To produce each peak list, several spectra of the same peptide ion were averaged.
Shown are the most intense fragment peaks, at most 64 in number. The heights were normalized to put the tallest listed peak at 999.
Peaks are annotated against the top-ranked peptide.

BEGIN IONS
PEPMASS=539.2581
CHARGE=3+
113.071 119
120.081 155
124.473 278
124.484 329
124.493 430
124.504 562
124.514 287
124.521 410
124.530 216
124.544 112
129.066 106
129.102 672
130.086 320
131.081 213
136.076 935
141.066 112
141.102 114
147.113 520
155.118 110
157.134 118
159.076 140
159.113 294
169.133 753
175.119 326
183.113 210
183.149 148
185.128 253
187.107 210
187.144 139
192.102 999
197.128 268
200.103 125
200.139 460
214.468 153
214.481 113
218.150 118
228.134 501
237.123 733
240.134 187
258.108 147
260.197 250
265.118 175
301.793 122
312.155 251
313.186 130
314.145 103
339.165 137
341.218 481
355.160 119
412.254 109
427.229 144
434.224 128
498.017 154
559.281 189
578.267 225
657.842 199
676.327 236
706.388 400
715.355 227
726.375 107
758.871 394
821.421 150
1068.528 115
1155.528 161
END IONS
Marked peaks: y(1) (147.11), y(2) (218.15), y(4) (434.22), y(10) (1155.53), y(10)^2+ (578.27), y(12)^2+ (676.33), b(2) (265.12), y(1)-H2O (129.10), y(1)-NH3 (130.09), y(2)-H2O (200.14), a(2) (237.12), imm F (120.08), imm Y (136.08)
Best match: YTPVTFDRSDESAK (prob. 90%)
PTMs: none | Calculated monoisotopic mass: 1614.7526 Da | Cleavages seen: 5 of 13 | Residues whose order the peaks leave open: Y1-T2, P3-V4, T5-D10, E11-S12

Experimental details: Species sampled: Escherichia coli. Fragmentation mode: HCD.